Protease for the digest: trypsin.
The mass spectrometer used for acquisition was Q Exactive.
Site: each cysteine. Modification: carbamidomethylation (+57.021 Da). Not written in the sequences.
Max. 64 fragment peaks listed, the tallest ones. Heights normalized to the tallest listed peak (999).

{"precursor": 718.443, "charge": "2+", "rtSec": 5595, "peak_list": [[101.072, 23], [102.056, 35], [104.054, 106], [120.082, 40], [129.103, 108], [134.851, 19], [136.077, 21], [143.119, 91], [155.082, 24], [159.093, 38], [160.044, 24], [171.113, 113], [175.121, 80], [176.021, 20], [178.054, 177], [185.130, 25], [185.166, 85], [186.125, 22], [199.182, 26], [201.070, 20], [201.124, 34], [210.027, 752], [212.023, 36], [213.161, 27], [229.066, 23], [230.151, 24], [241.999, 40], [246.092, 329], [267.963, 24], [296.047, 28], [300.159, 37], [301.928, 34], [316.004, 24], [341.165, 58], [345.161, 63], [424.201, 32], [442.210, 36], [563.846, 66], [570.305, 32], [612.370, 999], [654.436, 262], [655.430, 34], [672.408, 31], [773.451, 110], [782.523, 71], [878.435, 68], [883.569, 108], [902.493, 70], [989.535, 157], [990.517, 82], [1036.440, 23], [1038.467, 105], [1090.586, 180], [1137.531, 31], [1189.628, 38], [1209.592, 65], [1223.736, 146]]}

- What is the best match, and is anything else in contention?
  LVPGWTKPIIVGR [secure, 99%]

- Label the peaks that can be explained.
  y1 = 175.121, y6 = 654.436, y7 = 782.523, y10(2+) = 563.846, y11 = 1223.736, y11(2+) = 612.370, b2 = 213.161, a2 = 185.166, internal-PGW = 341.165, internal-PGWT = 442.210, internal-PGWTK = 570.305, immonium W = 159.093
Probably co-isolated: MNVTSETAALLER (2+, m/z 717.87): b2 = 246.092, b3 = 345.161, y6 = 672.408, y9 = 989.535, y10 = 1090.586